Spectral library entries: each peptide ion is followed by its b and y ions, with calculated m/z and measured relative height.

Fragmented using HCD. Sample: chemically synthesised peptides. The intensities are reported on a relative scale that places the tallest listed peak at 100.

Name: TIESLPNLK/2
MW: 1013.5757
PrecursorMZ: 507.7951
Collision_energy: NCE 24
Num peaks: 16
147.113 2 y1
215.139 66 b2
236.150 1 y4^2
260.197 1 y2
344.182 9 b3
374.240 1 y3
400.729 2 y7^2
431.214 2 b4
457.271 5 y8^2
471.293 22 y4
544.298 1 b5
584.377 5 y5
671.409 24 y6
755.393 1 b7
800.451 100 y7
913.535 1 y8

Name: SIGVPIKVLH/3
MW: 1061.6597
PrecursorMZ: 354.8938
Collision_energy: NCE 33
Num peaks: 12
156.077 86 y1
201.123 9 b2
258.145 3 b3
269.161 43 y2
305.208 3 y5^2
353.734 100 y6^2
368.229 20 y3
403.268 1 y7^2
454.266 1 b5
496.324 65 y4
609.408 28 y5
706.461 28 y6

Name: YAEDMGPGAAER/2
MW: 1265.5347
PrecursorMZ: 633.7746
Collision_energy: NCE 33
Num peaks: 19
175.119 14 y1
235.108 50 b2
300.659 8 y6^2
304.162 4 y2
329.169 4 y7^2
364.150 8 b3
375.199 11 y3
394.690 2 y8^2
446.236 4 y4
479.177 15 b4
503.257 7 y5
600.310 51 y6
610.218 1 b5
657.331 100 y7
667.239 1 b6
788.372 43 y8
903.399 36 y9
1032.442 37 y10
1103.479 12 y11

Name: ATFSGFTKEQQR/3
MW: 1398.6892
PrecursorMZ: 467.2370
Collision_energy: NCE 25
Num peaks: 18
173.092 13 b2
175.119 1 y1
320.160 1 b3
344.690 1 y5^2
395.214 3 y6^2
407.193 1 b4
431.236 2 y3
468.749 4 y7^2
497.259 22 y8^2
540.775 55 y9^2
560.279 5 y4
614.309 100 y10^2
664.833 16 y11^2
688.374 3 y5
789.421 4 y6
936.490 1 y7
993.511 1 y8
1080.543 1 y9

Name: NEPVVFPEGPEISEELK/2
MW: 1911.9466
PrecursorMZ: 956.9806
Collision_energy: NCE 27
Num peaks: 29
147.113 2 y1
244.093 23 b2
260.197 3 y2
341.146 17 b3
389.239 1 y3
440.214 23 b4
518.282 1 y4
539.282 33 b5
605.314 9 y5
614.309 13 y11^2
686.351 20 b6
687.843 11 y12^2
718.398 3 y6
737.377 1 y13^2
783.404 1 b7
835.438 29 y15^2
847.441 1 y7
899.959 1 y16^2
912.446 1 b8
944.494 5 y8
1001.515 13 y9
1130.558 5 y10
1227.610 100 y11
1308.647 1 b12
1374.679 51 y12
1473.747 17 y13
1524.722 1 b14
1572.816 2 y14
1669.868 5 y15

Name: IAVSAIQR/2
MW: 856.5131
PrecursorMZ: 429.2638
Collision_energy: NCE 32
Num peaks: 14
175.119 12 y1
185.128 61 b2
244.153 1 y4^2
284.197 3 b3
287.669 1 y5^2
303.178 5 y2
337.203 1 y6^2
371.229 2 b4
416.262 10 y3
442.266 1 b5
487.299 24 y4
574.331 100 y5
673.399 99 y6
744.436 64 y7

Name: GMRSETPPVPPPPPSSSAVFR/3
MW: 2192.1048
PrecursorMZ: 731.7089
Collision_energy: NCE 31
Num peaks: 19
175.119 7 y1
380.176 7 b7^2
425.725 8 y8^2
428.703 12 b8^2
474.251 48 y9^2
478.237 6 b9^2
522.777 64 y10^2
526.763 9 b10^2
571.304 63 y11^2
575.290 3 b11^2
579.325 2 y5
619.830 100 y12^2
662.293 7 b6
850.442 15 y8
947.495 21 y9
955.467 97 b9
1044.547 43 y10
1141.600 24 y11
1238.653 7 y12

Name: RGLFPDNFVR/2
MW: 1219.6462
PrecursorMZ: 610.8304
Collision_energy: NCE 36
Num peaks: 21
175.119 71 y1
214.130 2 b2
274.187 6 y2
327.214 6 b3
343.685 1 b6^2
374.193 5 y6^2
400.706 3 b7^2
421.256 5 y3
447.727 2 y7^2
474.282 32 b4
535.299 100 y4
571.335 4 b5
650.326 5 y5
686.362 90 b6
747.378 36 y6
800.405 49 b7
894.447 17 y7
947.473 27 b8
1007.531 11 y8
1046.542 13 b9
1064.552 34 y9

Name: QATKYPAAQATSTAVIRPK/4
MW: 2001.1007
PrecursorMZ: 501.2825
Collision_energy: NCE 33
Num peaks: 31
147.113 21 y1
200.103 20 b2
244.166 17 y2
257.179 4 y4^2
301.151 4 b3
306.713 12 y5^2
342.232 10 y6^2
380.703 6 b7^2
392.756 9 y7^2
400.267 23 y3
416.222 4 b8^2
436.272 11 y8^2
470.940 5 y14^3
480.251 6 b9^2
486.795 9 y9^2
513.351 100 y4
515.769 9 b10^2
522.314 21 y10^2
566.293 7 b11^2
586.343 6 y11^2
612.419 75 y5
621.862 8 y12^2
683.456 62 y6
705.907 10 y14^2
760.399 10 b7
784.504 22 y7
787.438 4 y15^2
831.436 12 b8
871.536 27 y8
972.584 16 y9
1043.621 12 y10